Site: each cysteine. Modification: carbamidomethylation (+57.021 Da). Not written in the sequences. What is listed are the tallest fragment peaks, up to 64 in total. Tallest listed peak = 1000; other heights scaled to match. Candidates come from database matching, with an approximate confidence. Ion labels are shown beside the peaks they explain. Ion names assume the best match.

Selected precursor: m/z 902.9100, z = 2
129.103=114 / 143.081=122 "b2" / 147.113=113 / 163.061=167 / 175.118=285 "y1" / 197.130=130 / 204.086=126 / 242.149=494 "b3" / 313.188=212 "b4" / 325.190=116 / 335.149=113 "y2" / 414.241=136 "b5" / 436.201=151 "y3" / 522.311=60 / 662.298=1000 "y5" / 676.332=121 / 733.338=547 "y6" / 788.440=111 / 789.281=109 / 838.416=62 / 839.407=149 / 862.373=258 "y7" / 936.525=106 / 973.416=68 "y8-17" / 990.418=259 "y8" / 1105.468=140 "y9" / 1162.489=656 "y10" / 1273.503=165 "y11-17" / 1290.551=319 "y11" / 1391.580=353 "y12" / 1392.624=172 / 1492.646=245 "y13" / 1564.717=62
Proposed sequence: AAVATTQGDQEAPETCR (high)
Modified residues: only the fixed ones; Theoretical neutral mass: 1803.8057 Da; Error: -0.2 ppm; Share of listed intensity explained: 76%; Cleavages seen: 14 of 16; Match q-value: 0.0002; Stretches of unproven order: P13-E14

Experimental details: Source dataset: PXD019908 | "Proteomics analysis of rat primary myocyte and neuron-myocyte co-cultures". Sample: Rattus norvegicus. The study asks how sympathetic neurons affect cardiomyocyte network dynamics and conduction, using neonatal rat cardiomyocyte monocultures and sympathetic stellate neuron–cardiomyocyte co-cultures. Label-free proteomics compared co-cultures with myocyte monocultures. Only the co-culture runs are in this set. Sample details: material: neonatal cardiomyocyte and sympathetic neuron co-culture cells; treatment: co-culture with sympathetic stellate neurons. Enzyme: trypsin. MS instrument: Q Exactive.